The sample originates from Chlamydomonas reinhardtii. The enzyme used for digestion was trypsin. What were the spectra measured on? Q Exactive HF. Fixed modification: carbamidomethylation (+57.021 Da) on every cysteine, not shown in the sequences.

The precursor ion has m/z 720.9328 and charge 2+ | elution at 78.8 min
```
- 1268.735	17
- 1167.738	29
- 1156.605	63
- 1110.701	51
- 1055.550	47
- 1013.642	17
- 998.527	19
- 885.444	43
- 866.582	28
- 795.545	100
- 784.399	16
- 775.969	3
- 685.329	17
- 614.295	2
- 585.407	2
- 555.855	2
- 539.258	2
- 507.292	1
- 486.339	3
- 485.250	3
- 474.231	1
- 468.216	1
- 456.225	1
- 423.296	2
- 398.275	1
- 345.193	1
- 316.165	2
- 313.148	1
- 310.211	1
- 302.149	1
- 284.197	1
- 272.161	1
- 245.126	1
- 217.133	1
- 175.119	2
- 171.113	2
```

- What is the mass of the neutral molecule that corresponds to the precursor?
  1439.851 Da, calculated as (m/z − 1.00728) × 2.

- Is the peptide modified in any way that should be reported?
  None.

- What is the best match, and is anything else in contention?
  {"ATTGPFAPLVIVVR": "very strong"}

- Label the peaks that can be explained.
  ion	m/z
y1	175.119
int(PF-CO)	217.133
int(PF)	245.126
int(GPF)	302.149
int(PLV)	310.211
b4-H2O	313.148
int(PFA)	316.165
y7^2	398.275
int(PLVI)	423.296
y4	486.339
y10^2	555.855
y5	585.407
y7	795.545
y8	866.582
y9	1013.642
y10	1110.701

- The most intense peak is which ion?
  The ion y7 accounts for m/z 795.545: the last 7 residues (PLVIVVR), charge 1+.

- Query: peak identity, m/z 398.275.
  Ion y7^2 is the peak at m/z 398.275: the last 7 residues (PLVIVVR), charge 2+.